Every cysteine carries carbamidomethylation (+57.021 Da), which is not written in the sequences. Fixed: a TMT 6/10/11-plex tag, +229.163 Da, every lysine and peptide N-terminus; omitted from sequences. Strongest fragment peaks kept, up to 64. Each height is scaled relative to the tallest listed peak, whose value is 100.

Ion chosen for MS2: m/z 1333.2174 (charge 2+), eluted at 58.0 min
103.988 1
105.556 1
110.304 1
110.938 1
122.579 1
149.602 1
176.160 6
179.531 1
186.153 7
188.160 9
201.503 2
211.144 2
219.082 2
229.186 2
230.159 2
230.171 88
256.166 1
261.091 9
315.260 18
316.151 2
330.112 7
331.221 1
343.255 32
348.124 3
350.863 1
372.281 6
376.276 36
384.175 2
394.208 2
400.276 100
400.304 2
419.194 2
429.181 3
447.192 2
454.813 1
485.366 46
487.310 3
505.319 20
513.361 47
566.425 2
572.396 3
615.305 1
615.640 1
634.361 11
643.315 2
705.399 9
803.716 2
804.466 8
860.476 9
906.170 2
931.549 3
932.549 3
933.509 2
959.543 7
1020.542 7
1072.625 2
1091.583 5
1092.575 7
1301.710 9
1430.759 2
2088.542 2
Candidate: LGIPM(+31.99)SVLM(+15.99)GANIASEVAEEK - fairly confident, 90%
Monoisotopic mass: 2664.4120 Da; Share of listed intensity explained: 84%; Cleavages seen: 14 of 20; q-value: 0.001; Measured neutral mass: 2664.420 Da; Residues the ladder does not order: P4-S6, M9-I13
What each peak is:
- 211.144: IP internal
- 230.171: intact tag
- 261.091: PM(+31.99) internal
- 315.260: a1
- 316.151: SEV internal
- 330.112: PM(+31.99)S-H2O internal
- 343.255: b1
- 348.124: PM(+31.99)S internal
- 372.281: a2
- 376.276: y1
- 400.276: b2
- 447.192: PM(+31.99)SV internal
- 485.366: a3
- 487.310: y2-H2O
- 505.319: y2
- 513.361: b3
- 634.361: y3
- 705.399: y4
- 804.466: y5
- 860.476: b6
- 931.549: a7
- 933.509: y6
- 959.543: b7
- 1020.542: y7
- 1072.625: b8
- 1091.583: y8

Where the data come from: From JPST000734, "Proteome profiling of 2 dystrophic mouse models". Organism(s): Mus musculus. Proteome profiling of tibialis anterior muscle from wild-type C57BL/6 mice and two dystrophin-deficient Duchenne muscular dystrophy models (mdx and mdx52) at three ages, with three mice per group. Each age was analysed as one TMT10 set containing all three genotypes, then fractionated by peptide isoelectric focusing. Digestion protease: trypsin. Acquisition: HCD on Q Exactive.